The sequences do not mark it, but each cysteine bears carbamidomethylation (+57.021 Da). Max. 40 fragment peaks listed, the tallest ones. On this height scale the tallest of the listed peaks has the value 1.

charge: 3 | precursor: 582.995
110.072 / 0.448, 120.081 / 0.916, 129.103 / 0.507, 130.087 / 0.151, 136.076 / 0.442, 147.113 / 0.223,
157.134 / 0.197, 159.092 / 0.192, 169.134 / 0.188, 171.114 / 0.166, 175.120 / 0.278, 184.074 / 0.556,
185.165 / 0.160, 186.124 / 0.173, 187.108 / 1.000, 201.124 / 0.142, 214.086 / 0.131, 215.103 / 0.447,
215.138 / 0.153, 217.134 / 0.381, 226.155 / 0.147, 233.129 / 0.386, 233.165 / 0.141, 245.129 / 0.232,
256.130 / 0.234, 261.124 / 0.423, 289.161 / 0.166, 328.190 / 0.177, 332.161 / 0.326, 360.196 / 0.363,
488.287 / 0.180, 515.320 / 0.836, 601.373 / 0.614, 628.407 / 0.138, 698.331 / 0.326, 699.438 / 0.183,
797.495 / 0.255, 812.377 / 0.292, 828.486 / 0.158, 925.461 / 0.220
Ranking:
  DVLFPYALEALPGTLK	0.90
Mods: none
Bond coverage: 7 of 15
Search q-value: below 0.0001
Source protein: Enolase-phosphatase E1 (utr4, Q7SBS7)
Organism: Neurospora crassa
Peak annotations: [(147.113, "y1"), (515.320, "y5"), (628.407, "y6"), (699.438, "y7"), (828.486, "y8"), (215.103, "b2"), (328.190, "b3"), (129.103, "y1-H2O"), (130.087, "y1-NH3"), (201.124, "y4-NH3^2"), (187.108, "a2"), (256.130, "internal PGT"), (332.161, "internal PYA"), (120.081, "Imm-F"), (136.076, "Imm-Y")]

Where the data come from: Sample from Neurospora crassa. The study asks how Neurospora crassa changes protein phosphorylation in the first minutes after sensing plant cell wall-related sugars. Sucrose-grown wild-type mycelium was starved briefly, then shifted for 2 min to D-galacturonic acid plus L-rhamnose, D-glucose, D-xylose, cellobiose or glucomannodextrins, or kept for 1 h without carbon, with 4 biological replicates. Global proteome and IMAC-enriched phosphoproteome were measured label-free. Conditions of this sample: strain: FGSC 2489; genotype: wild type; medium: Vogel's salts, pre-grown on 2% sucrose; treatment: cellobiose; dose: 0.5%; time: 2 minute. enzyme=trypsin. The data come from Q Exactive.